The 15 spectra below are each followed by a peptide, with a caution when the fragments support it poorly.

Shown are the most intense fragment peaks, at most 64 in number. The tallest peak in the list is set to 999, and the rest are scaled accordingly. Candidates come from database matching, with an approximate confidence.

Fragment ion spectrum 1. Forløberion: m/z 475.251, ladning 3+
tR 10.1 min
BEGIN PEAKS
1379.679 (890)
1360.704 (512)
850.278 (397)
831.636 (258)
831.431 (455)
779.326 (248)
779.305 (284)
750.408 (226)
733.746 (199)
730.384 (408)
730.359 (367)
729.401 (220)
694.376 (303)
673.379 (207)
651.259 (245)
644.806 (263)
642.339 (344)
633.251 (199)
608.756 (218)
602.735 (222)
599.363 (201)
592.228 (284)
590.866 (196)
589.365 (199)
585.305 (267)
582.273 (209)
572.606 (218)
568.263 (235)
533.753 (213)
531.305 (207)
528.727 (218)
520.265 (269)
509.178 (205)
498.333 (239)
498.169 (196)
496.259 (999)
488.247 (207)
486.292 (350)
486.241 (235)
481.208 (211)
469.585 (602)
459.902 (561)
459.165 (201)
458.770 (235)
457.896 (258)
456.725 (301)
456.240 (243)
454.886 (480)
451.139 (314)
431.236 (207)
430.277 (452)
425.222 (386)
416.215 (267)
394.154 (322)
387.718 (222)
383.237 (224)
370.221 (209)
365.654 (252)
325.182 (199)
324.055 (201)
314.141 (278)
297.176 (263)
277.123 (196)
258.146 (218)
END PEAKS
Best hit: NRPQPTGNEAAIR
Confidence: 90%
Modified residues: none
Order taken from the database: N1-Q4, G7-E9, A10-R13
Annotation: 430.277 = y4 | 730.384 = y7 | 831.431 = y8 | 416.215 = y8^2+ | 496.259 = b4 | 694.376 = b6 | 456.240 = y9-NH3^2+ | 520.265 = y10-NH3^2+

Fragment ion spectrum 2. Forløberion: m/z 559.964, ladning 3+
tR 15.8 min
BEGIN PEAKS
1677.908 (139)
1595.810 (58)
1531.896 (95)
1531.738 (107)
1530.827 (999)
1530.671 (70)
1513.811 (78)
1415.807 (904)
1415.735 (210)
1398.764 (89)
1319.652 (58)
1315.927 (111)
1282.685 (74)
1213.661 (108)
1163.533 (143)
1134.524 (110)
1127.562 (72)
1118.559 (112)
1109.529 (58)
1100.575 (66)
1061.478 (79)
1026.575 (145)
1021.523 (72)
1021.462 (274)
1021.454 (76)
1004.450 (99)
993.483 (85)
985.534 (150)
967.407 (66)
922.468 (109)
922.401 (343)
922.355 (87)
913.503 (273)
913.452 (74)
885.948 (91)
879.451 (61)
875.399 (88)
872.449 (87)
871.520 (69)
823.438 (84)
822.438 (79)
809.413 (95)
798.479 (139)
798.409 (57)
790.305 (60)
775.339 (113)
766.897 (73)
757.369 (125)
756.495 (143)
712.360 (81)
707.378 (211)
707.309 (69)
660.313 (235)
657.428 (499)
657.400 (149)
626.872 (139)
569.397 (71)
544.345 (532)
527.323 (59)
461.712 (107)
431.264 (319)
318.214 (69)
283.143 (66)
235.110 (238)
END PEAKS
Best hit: FDYRPQDVILLNGK
Confidence: 99%
Modified residues: none
Order taken from the database: R4-Q6, L11-K14
Annotation: 431.264 = y4 | 544.345 = y5 | 657.428 = y6 | 756.495 = y7 | 871.520 = y8 | 626.872 = y11^2+ | 1415.807 = y12 | 1530.827 = y13 | 922.401 = b7 | 461.712 = b7^2+ | 1021.462 = b8 | 527.323 = y5-NH3 | 1398.764 = y12-NH3 | 1513.811 = y13-NH3 | 1004.450 = b8-NH3 | 235.110 = a2 | 993.483 = a8

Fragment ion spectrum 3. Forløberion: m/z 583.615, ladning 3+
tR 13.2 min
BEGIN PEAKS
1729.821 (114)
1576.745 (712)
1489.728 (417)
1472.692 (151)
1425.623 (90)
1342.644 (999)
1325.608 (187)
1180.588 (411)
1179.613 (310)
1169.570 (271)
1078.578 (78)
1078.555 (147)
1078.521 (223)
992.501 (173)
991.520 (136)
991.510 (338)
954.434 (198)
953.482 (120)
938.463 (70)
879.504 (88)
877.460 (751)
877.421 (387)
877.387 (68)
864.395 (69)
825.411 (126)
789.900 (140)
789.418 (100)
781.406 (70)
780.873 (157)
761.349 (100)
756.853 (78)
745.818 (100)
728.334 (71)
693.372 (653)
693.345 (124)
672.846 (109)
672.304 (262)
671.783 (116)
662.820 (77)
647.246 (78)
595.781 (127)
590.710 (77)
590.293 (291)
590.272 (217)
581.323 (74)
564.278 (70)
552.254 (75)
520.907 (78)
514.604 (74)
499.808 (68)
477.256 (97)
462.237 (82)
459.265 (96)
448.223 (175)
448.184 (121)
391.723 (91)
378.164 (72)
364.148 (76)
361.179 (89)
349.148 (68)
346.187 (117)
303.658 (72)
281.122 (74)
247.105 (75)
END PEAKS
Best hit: TASFYTSNPSPHLNGR
Confidence: 99%
Modified residues: none
Order taken from the database: T1-A2, P9-S10, P11-H12, N14-R16
Annotation: 346.187 = y3 | 459.265 = y4 | 693.372 = y6 | 877.460 = y8 | 991.510 = y9 | 1078.555 = y10 | 590.293 = y11^2+ | 1342.644 = y12 | 1489.728 = y13 | 1576.745 = y14 | 1325.608 = y12-NH3 | 662.820 = y12-H2O^2+ | 1472.692 = y13-NH3 | 552.254 = b5-H2O

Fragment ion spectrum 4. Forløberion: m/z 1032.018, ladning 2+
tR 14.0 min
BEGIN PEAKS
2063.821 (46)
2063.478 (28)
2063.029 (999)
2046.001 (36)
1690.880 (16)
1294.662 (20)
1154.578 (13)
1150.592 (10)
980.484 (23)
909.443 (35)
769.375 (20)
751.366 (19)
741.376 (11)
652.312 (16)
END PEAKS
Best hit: SGNNPVTVGSGIAPAVDNHTR
Confidence: 90%
Modified residues: none
Order taken from the database: S1-N4, P5-V8, G9-S10, G11-I12, P14-A15, V16-R21
Annotation: 741.376 = y6 | 909.443 = y8 | 980.484 = y9 | 1150.592 = y11 | 1294.662 = y13 | 1690.880 = y17 | 769.375 = b8 | 1154.578 = b13 | 652.312 = b7-H2O | 751.366 = b8-H2O | 2063.029 = parent

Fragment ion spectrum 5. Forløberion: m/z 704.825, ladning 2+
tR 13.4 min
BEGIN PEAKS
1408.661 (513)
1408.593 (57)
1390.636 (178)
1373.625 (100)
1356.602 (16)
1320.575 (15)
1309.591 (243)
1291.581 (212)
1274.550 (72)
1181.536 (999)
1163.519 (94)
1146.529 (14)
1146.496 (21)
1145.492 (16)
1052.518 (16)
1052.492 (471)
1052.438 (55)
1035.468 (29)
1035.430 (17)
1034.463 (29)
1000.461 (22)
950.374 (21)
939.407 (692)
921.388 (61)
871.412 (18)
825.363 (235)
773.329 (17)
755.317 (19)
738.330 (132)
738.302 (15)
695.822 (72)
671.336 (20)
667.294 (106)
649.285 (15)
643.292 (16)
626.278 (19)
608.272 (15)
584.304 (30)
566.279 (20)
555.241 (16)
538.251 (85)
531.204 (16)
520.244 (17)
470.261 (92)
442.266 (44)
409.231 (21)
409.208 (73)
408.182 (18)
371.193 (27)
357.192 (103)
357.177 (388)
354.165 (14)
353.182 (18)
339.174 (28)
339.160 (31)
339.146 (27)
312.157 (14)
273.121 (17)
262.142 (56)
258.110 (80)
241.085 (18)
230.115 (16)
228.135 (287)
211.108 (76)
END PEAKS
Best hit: VQEINSAEEFDK
Confidence: 99%
Modified residues: none
Order taken from the database: D11-K12
Annotation: 262.142 = y2 | 409.208 = y3 | 538.251 = y4 | 667.294 = y5 | 738.330 = y6 | 825.363 = y7 | 939.407 = y8 | 1052.492 = y9 | 1181.536 = y10 | 1309.591 = y11 | 228.135 = b2 | 357.177 = b3 | 470.261 = b4 | 584.304 = b5 | 671.336 = b6 | 871.412 = b8 | 1000.461 = b9 | 520.244 = y4-H2O | 649.285 = y5-H2O | 921.388 = y8-H2O | 1035.468 = y9-NH3 | 1163.519 = y10-H2O | 1291.581 = y11-H2O | 211.108 = b2-NH3 | 442.266 = a4 | 695.822 = parent-H2O^2+ | 1408.661 = parent | 230.115 = internal QE-CO | 258.110 = internal QE | 273.121 = internal NSA | 353.182 = internal QEI-H2O | 371.193 = internal QEI

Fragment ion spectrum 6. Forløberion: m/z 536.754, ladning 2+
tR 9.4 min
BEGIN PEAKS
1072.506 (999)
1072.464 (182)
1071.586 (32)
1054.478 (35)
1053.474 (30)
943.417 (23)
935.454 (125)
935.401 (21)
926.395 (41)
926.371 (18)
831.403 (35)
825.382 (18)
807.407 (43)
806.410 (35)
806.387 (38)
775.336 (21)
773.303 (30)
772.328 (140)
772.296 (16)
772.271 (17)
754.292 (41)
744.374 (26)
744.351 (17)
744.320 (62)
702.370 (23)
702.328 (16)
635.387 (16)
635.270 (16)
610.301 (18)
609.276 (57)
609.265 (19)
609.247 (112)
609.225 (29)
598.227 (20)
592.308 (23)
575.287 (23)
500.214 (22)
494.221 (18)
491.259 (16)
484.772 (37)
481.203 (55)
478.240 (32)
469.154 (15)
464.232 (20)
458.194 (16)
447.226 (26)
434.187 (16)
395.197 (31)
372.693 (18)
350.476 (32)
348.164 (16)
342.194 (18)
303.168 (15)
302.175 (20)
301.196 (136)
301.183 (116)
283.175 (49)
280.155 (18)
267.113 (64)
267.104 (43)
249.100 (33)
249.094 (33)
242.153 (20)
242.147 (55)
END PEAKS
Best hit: HEVDQYPGK
Confidence: 98%
Modified residues: none
Order taken from the database: V3-D4, P7-G8
Annotation: 301.183 = y3 | 592.308 = y5 | 806.410 = y7 | 935.454 = y8 | 267.113 = b2 | 481.203 = b4 | 609.265 = b5 | 772.328 = b6 | 926.395 = b8 | 283.175 = y3-H2O | 447.226 = y4-NH3 | 575.287 = y5-NH3 | 395.197 = y7-NH3^2+ | 249.100 = b2-H2O | 348.164 = b3-H2O | 1072.506 = parent

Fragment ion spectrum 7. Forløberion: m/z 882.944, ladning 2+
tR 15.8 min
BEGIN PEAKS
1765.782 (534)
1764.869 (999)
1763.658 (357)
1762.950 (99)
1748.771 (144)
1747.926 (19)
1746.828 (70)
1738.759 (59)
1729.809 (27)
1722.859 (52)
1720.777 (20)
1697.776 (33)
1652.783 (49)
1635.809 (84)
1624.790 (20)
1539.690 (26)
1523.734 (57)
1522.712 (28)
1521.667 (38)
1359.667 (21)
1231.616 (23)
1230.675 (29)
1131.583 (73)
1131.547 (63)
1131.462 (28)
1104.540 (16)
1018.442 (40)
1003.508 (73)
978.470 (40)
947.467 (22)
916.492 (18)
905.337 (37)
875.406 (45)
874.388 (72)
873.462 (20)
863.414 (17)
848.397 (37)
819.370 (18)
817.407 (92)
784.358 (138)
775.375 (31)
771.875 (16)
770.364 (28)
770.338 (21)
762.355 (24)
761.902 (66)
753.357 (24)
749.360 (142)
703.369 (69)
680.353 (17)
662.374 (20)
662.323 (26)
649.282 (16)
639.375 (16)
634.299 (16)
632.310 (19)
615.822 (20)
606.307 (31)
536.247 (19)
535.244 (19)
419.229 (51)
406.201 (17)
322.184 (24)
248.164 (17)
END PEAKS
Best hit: IEYEVQSVNPFHFR
Confidence: 90%
Modified residues: none
Order taken from the database: I1-Y3, F11-H12, F13-R14
Annotation: 322.184 = y2 | 606.307 = y4 | 703.369 = y5 | 817.407 = y6 | 916.492 = y7 | 1003.508 = y8 | 1131.583 = y9 | 615.822 = y10^2+ | 1359.667 = y11 | 680.353 = y11^2+ | 406.201 = b3 | 535.244 = b4 | 634.299 = b5 | 762.355 = b6 | 753.357 = y12-NH3^2+ | 1764.869 = parent

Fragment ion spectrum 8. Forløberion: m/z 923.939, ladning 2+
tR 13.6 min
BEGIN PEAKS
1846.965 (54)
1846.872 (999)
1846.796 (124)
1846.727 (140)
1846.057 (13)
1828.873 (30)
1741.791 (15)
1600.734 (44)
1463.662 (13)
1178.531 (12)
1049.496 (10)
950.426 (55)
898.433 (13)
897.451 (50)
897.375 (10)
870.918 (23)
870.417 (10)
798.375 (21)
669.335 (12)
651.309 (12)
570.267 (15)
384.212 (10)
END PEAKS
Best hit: VFHGEVEVPSDYQGQR
Confidence: 90%
Modified residues: none
Order taken from the database: V1-F2, G4-E5, P9-D11, Y12-R16
Annotation: 651.309 = y5 | 950.426 = y8 | 1049.496 = y9 | 1178.531 = y10 | 1463.662 = y13 | 1600.734 = y14 | 570.267 = b5 | 669.335 = b6 | 798.375 = b7 | 897.451 = b8 | 1846.872 = parent

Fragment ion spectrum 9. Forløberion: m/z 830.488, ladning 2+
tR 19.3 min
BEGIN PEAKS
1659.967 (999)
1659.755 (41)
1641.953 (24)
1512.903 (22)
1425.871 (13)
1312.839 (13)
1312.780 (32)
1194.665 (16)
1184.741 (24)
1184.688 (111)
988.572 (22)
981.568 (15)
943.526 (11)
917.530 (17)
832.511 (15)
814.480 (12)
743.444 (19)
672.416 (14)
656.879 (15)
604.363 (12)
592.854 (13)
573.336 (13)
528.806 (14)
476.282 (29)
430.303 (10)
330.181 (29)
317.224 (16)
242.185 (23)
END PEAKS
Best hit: FSLKPVAAELSSLLGK
Confidence: 99%
Modified residues: none
Order taken from the database: L14-K16
Annotation: 317.224 = y3 | 430.303 = y4 | 604.363 = y6 | 917.530 = y9 | 988.572 = y10 | 1184.688 = y12 | 592.854 = y12^2+ | 1312.780 = y13 | 1425.871 = y14 | 1512.903 = y15 | 476.282 = b4 | 573.336 = b5 | 672.416 = b6 | 743.444 = b7 | 814.480 = b8 | 943.526 = b9 | 528.806 = b10^2+ | 330.181 = b3-H2O | 1659.967 = parent

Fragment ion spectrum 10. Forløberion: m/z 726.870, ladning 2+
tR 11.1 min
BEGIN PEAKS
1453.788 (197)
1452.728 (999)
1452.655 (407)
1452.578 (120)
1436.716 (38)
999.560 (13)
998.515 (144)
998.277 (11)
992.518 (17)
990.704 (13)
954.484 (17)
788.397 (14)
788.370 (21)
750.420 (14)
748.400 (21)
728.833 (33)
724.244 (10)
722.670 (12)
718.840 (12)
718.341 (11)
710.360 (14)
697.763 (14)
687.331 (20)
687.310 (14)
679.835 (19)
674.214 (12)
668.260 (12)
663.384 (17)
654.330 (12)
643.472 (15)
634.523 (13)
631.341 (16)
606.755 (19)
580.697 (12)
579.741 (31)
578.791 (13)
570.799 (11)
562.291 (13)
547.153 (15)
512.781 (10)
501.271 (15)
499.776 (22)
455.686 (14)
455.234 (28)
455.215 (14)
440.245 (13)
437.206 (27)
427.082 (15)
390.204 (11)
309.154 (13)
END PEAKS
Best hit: [Gln->pyro-Glu]-QNTKPITPEQGEK
Confidence: 75%
Annotation: 687.331 = y6 | 788.370 = y7 | 998.515 = y9 | 455.234 = b4 | 992.518 = b9 | 437.206 = b4-H2O | 748.400 = b7-H2O | 1452.728 = parent

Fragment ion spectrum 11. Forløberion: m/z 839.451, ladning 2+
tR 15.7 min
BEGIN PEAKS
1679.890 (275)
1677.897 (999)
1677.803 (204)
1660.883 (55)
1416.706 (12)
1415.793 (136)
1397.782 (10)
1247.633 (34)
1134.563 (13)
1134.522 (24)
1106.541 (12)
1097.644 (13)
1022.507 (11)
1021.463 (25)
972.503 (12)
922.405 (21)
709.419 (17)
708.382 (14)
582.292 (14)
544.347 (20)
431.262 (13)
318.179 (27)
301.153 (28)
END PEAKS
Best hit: FDYRPQDVILLNGK
Confidence: 90%
Modified residues: none
Order taken from the database: F1-D2, Y3-D7, N12-K14
Annotation: 318.179 = y3 | 431.262 = y4 | 544.347 = y5 | 1415.793 = y12 | 922.405 = b7 | 1021.463 = b8 | 1134.563 = b9 | 1247.633 = b10 | 301.153 = y3-NH3 | 1397.782 = y12-H2O | 1677.897 = parent

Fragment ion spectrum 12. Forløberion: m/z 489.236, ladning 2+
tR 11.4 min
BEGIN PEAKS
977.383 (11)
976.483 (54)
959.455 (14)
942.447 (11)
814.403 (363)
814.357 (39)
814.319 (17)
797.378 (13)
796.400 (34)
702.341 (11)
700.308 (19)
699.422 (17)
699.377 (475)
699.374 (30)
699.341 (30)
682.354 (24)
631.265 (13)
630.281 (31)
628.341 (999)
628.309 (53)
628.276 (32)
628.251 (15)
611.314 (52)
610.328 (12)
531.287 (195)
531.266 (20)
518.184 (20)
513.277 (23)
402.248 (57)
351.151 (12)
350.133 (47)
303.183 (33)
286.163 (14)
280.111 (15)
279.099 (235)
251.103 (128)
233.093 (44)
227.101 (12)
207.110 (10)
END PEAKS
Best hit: YDAPEVQR
Confidence: 98%
Modified residues: none
Order taken from the database: Q7-R8
Annotation: 303.183 = y2 | 402.248 = y3 | 531.287 = y4 | 628.341 = y5 | 699.377 = y6 | 814.403 = y7 | 279.099 = b2 | 350.133 = b3 | 513.277 = y4-H2O | 610.328 = y5-H2O | 611.314 = y5-NH3 | 682.354 = y6-NH3 | 796.400 = y7-H2O | 797.378 = y7-NH3 | 251.103 = a2 | 227.101 = internal PE

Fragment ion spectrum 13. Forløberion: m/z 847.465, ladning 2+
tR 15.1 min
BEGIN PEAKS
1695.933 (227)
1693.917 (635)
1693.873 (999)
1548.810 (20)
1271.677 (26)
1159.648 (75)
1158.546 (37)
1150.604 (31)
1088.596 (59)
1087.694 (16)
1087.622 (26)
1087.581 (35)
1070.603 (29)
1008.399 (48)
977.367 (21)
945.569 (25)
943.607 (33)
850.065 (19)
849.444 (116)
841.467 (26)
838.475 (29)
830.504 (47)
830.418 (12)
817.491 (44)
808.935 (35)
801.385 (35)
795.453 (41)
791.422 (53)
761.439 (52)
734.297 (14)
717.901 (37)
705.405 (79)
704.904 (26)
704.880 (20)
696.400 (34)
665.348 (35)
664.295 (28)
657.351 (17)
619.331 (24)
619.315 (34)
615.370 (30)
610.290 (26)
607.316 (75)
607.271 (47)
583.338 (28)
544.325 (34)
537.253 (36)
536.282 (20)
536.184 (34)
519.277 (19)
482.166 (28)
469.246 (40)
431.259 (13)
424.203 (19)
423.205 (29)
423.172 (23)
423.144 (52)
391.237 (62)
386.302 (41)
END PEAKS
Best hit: GDIHIAGSLGSAAIANVK
Confidence: 65%
Annotation: 431.259 = y4 | 615.370 = y6 | 1087.622 = y12 | 704.904 = y15^2+ | 761.439 = y16^2+ | 423.205 = b4 | 536.282 = b5 | 607.316 = b6 | 1150.604 = b13 | 1070.603 = y12-NH3 | 838.475 = parent-H2O^2+ | 1693.917 = parent

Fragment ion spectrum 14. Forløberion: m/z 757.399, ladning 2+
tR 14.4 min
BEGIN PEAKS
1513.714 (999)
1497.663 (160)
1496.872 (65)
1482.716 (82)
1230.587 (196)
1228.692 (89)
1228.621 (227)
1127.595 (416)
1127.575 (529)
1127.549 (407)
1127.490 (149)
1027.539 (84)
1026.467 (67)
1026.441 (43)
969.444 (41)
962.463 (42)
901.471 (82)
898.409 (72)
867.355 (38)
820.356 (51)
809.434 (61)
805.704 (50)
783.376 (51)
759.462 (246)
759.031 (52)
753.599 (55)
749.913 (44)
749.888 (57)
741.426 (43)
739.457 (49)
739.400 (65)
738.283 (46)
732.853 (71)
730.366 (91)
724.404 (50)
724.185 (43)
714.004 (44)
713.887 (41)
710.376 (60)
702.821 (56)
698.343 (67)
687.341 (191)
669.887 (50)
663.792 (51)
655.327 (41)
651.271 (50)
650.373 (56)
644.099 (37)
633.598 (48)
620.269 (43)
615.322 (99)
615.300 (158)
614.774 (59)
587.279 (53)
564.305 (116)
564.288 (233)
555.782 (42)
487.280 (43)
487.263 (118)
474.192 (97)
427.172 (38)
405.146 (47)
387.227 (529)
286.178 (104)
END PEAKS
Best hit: SVVTPETIAEPSQR
Confidence: 75%
Annotation: 487.263 = y4 | 687.341 = y6 | 901.471 = y8 | 1127.575 = y10 | 564.288 = y10^2+ | 1228.621 = y11 | 713.887 = y13^2+ | 286.178 = b3 | 387.227 = b4 | 1027.539 = b10 | 555.782 = y10-NH3^2+ | 809.434 = b8-H2O

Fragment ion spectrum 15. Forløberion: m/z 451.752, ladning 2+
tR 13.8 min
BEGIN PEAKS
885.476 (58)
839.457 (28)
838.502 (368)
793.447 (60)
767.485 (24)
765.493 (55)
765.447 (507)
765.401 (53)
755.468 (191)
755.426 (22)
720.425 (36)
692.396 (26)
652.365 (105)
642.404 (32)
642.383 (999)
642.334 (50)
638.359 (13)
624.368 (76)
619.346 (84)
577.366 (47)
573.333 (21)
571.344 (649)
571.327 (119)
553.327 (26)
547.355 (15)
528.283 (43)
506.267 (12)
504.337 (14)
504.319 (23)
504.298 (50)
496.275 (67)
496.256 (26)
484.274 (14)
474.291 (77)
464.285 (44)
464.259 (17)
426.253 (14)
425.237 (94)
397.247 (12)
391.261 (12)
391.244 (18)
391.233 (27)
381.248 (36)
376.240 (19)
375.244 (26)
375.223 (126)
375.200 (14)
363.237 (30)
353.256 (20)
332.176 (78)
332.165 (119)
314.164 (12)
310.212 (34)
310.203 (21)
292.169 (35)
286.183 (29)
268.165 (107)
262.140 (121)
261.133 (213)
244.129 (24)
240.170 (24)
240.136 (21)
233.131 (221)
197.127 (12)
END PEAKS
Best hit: M[Oxidation]IAPVLDK
Confidence: 98%
Modified residues: oxidation on M1
Order taken from the database: D7-K8
Annotation: 262.140 = y2 | 375.223 = y3 | 474.291 = y4 | 571.344 = y5 | 642.383 = y6 | 755.468 = y7 | 332.165 = b3 | 528.283 = b5 | 244.129 = y2-H2O | 553.327 = y5-H2O | 624.368 = y6-H2O | 197.127 = b2-CH4SO | 268.165 = b3-CH4SO | 464.285 = b5-CH4SO | 692.396 = b7-CH4SO | 233.131 = a2 | 310.212 = internal PVL | 381.248 = internal IAPV | 425.237 = internal PVLD

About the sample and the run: Digestion enzyme: trypsin. Spectra were recorded on autoflex using CID fragmentation.